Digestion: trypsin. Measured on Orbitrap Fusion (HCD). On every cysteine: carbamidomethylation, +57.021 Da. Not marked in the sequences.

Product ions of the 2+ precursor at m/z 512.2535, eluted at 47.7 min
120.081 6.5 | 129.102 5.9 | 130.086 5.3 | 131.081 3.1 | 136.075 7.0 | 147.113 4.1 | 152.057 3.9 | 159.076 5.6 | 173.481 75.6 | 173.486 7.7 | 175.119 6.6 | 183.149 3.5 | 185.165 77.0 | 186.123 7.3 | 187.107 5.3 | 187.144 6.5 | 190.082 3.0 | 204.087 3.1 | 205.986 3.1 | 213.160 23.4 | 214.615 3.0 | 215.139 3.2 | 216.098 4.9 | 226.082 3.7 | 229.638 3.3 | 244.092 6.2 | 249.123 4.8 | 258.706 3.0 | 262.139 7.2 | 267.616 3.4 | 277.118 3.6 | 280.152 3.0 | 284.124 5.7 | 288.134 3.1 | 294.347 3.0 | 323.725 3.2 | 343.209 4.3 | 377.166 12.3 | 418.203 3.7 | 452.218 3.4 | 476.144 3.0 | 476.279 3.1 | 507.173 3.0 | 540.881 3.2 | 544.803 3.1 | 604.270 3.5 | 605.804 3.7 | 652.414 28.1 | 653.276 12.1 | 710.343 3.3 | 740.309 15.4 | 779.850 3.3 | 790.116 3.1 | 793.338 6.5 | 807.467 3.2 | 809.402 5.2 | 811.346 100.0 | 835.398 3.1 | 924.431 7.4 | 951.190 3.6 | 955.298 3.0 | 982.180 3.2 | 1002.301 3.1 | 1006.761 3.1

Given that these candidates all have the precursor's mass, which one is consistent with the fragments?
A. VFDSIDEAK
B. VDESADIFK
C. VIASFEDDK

C, which is VIASFEDDK. Matches among the b and y ions: 2 for A, 3 for B and 8 for C.

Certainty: firm, 99%
Fragment matches: 120.081 imm F, 129.102 y_1-H2O, 130.086 y_1-NH3, 131.081 int. AS-CO, 147.113 y_1, 159.076 int. AS, 185.165 a_2, 213.160 b_2, 249.123 int. FE-CO, 262.139 y_2, 277.118 int. FE, 377.166 y_3, 507.173 int. FEDD, 653.276 y_5, 740.309 y_6, 793.338 y_7-H2O, 811.346 y_7, 924.431 y_8